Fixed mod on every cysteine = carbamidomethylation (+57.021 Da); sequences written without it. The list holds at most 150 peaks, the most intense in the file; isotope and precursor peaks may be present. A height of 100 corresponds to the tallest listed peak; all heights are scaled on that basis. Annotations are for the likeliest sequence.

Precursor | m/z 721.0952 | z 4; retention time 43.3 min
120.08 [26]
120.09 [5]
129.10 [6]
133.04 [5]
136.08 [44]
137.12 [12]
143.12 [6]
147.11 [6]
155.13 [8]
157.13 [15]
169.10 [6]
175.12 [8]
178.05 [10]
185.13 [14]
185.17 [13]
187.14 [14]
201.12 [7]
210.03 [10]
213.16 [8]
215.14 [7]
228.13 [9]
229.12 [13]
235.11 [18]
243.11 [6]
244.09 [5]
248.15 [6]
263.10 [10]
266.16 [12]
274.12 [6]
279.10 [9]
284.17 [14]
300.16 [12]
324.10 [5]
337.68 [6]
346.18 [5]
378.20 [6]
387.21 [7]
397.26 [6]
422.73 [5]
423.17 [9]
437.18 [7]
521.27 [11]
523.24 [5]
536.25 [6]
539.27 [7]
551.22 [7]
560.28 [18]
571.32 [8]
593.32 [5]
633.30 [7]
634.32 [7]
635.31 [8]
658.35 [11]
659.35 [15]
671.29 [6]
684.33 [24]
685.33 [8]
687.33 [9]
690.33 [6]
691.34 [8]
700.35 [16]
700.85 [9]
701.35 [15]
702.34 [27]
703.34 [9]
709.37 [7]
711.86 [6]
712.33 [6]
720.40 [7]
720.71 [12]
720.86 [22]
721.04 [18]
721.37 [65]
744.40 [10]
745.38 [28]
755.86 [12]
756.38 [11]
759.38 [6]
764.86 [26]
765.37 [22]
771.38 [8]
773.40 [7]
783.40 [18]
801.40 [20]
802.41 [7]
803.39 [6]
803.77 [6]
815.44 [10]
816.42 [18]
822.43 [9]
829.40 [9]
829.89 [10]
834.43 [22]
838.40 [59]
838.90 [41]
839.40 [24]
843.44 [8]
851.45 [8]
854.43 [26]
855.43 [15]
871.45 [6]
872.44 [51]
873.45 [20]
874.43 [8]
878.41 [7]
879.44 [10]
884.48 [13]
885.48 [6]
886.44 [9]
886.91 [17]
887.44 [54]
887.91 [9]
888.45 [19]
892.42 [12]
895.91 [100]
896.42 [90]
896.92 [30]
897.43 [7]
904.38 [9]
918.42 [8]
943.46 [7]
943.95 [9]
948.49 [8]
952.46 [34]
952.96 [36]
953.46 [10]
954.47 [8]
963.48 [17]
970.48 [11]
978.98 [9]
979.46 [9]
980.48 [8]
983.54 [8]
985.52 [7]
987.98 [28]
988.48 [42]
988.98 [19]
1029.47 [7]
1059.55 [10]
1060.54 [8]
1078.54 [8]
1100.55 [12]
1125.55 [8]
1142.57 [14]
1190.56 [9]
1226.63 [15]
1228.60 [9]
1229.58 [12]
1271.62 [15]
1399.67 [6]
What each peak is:
mz,ion
872.44,b7
136.08,Y immonium
745.38,y7
702.34,b5
120.08,F immonium
854.43,b7-H2O
684.33,b5-H2O
873.45,b7 13C
801.40,b6
816.42,y8
783.40,b6-H2O
855.43,b7-H2O 13C
284.17,y2
1100.55,b9
300.16,internal ALD
137.12,y1-H2O
266.16,b2
521.27,b4-H2O
658.35,y6
703.34,b5 13C
423.17,internal CYV
1190.56,b21-H2O(2+)
155.13,y1
918.42,b15(2+)
571.32,y5
685.33,b5-H2O 13C
437.18,internal LCY
802.41,b6 13C
985.52,b8
539.27,b4
248.15,b2-H2O
397.26,y3
133.04,C(cam) immonium
Matches: {"EK(+8)LCYVALDFEQEMAMVASSSSLEK(+8)": "secure"}
Mods: a heavy SILAC label on K2 and a heavy SILAC label on K25
Chemical formula: C111[13C]12H197N25[15N]4O43S3
Calculated mass: 2880.3566 Da
Mass error: -1.7 ppm
Share of listed intensity explained: 24%
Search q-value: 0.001
Observed mass: 2880.352 Da
Stretches of unproven order: E1-K2, L3-C4, F10-A15, M16-V17

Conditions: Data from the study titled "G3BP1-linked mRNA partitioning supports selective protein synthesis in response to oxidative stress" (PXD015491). Species: Homo sapiens. Experimental condition: strain: PC-3; material: cells; extract: streptavidin pull-down of APEX-biotinylated proteins; silac mix: light empty-vector APEX control and heavy APEX-G3BP1. Cleaved with trypsin. Mass spectrometer: Orbitrap Fusion Lumos. Fragmentation method: HCD.